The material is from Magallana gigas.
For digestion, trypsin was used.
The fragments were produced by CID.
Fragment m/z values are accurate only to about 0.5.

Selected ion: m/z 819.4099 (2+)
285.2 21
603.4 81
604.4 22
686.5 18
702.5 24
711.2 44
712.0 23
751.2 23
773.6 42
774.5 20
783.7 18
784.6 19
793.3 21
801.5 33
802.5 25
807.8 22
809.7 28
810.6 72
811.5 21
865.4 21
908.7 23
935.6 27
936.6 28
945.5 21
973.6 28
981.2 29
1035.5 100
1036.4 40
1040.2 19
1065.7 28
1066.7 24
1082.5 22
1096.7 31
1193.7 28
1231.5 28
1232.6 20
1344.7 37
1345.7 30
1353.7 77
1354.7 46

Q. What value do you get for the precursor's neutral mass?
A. The expression (m/z − 1.00728) × 2 evaluates to 1636.805 Da.

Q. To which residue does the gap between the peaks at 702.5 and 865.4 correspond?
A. Difference 162.9, in line with tyrosine (Y) (residue mass 163.1).

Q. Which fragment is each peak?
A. 603.4 (y5); 773.6 (y7 +GL); 936.6 (y8 +Y); 1193.7 (y10 +EQ); 1353.7 (y11 +C[Carbamidomethyl]); 751.2 (y12^2+ +F); 285.2 (b2 +HF); 702.5 (b5 +C[Carbamidomethyl]EQ); 865.4 (b6 +Y); 1035.5 (b8 +GL); 1231.5 (b10 +PV); 1344.7 (b11 +I); 810.6 (precursor-H2O^2+); 604.4 (y5 iso1); 774.5 (y7 iso1); 1036.4 (b8 iso1); 1232.6 (b10 iso1); 1345.7 (b11 iso1); 1354.7 (y11 iso1)

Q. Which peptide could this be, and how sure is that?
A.
1) HFC[Carbamidomethyl]EQYGLPVIFK, probability 0.99

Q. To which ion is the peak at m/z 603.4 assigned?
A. The peak at m/z 603.4 belongs to y5, i.e. the last 5 residues (PVIFK), charge 1+.